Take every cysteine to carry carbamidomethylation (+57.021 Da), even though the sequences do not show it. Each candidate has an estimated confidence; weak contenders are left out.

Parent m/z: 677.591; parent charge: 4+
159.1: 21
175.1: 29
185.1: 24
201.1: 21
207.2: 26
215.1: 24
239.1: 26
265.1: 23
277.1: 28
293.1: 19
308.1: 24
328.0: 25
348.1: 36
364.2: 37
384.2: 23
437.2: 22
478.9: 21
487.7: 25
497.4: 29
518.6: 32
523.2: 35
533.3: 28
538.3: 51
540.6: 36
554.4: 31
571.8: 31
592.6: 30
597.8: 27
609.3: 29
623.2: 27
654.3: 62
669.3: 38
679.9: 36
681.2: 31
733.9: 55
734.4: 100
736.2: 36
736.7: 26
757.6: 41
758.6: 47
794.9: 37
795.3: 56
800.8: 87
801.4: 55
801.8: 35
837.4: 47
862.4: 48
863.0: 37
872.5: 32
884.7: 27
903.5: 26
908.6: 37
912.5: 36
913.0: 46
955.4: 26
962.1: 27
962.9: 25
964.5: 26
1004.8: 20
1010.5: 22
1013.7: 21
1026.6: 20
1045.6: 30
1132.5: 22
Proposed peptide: SGYEAYLVTHN[Deamidated]LLISHAEAVEAYR
Assignment confidence: 90%
PTMs: deamidation on N11; Chemical formula: C122H183N31O39; Monoisotopic mass: 2706.3289 Da; Intensity explained: 30%; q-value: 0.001; Measured neutral mass: 2706.335 Da; Stretches of unproven order: S1-Y3, Y6-V8, H10-N11, E18-V20, E21-Y23
Assigned peaks: 175.1 y1, 538.3 y4, 837.4 y7, 908.6 y8, 1045.6 y9, 1132.5 y10, 736.2 y13 2+, 862.4 y15 2+, 913.0 y16 2+, 609.3 y16 3+, 734.4 y19 3+, 800.8 y21 3+, 308.1 b3, 437.2 b4, 679.9 y12 2+ or y18 3+

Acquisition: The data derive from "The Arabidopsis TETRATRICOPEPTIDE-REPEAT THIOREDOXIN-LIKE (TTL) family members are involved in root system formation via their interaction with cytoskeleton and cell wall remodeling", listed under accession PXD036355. Species sampled: Arabidopsis thaliana. The sample: material: seedlings (2-week-old); extract: anti-GFP immunoprecipitate. Enzyme: trypsin. The mass spectrometer used for acquisition was Orbitrap Fusion. MS2 resolution: low (0.5 m/z tolerance).